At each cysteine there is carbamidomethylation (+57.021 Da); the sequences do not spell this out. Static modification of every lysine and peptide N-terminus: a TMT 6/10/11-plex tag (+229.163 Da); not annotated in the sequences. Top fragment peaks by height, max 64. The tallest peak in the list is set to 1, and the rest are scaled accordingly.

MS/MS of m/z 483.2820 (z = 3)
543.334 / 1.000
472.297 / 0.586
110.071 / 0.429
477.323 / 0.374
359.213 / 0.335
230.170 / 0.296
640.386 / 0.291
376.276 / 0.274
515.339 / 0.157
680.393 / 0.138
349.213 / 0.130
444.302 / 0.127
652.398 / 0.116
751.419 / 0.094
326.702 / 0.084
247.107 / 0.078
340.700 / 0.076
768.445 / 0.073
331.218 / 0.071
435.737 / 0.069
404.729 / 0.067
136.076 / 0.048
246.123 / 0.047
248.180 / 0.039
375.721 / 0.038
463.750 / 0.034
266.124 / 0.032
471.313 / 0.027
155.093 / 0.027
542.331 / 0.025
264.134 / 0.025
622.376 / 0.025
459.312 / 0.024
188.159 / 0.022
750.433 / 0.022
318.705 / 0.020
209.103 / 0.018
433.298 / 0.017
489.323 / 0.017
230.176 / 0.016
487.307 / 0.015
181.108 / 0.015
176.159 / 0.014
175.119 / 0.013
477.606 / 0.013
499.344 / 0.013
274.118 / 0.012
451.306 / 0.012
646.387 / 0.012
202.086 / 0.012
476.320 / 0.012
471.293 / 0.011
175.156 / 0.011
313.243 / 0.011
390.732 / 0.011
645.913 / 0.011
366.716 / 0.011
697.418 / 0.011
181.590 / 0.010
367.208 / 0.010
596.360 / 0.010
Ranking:
- ELAHQYTK	near certain
Elemental formula: C60[13C]8H108N14[15N]2O18 | Theoretical neutral mass: 1446.8237 Da | Mass error: +0.4 ppm | Cleavages seen: 7 of 7 | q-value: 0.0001 | Precursor neutral mass: 1446.824 Da | Residues the ladder does not order: none
Identified fragments:
110.07: immonium H
136.08: immonium Y
181.11: AH-CO internal
209.10: AH internal
230.17: tag ion
266.12: HQ internal
331.22: a1
340.70: b4++
359.21: b1
375.72: y4-H2O++
376.28: y1
404.73: b5++
444.30: a2
459.31: y2-H2O
472.30: b2
477.32: y2
477.61: precursor-NH3+++
515.34: a3
543.33: b3
622.38: y3-H2O
640.39: y3
652.40: a4
680.39: b4
750.43: y4-H2O
751.42: y4-NH3
768.45: y4

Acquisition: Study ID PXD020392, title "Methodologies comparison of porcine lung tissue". This one is from Sus scrofa domesticus. Sample details: material: lung tissue; tmt mix: control and hydrogen sulfide inhalation lung samples; fraction: fraction 4. Proteolytic enzyme: trypsin. For these measurements the instrument was Orbitrap Fusion Lumos and fragmentation was done by HCD.